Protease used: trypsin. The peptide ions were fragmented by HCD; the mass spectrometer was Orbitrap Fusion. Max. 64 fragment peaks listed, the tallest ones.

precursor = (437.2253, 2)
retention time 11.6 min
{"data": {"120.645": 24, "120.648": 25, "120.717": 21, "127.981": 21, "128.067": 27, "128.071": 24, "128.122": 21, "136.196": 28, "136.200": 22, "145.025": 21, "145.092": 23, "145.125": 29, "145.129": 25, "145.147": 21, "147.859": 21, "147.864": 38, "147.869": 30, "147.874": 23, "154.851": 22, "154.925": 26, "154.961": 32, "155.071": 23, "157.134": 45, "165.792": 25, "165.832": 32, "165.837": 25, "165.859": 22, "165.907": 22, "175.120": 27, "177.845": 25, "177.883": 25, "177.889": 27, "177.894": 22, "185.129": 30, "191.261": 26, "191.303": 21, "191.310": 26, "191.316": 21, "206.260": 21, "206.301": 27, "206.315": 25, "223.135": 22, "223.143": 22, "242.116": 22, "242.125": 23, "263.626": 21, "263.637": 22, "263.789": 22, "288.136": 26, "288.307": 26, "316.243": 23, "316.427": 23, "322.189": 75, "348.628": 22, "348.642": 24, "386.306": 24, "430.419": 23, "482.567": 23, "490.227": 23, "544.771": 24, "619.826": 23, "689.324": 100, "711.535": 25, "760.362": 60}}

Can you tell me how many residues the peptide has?
8 residues.

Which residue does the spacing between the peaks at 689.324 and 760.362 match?
The gap comes to 71.038. The residue that fits is alanine (A), residue mass 71.037.

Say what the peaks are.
{"y1+ +R": 175.120, "y4+ +DEA": 490.227, "y6+ +AQ": 689.324, "y7+ +A": 760.362, "b2+ +IA": 185.129, "a2+": 157.134}

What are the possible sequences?
IAAQDEAR
Estimated probability: 95%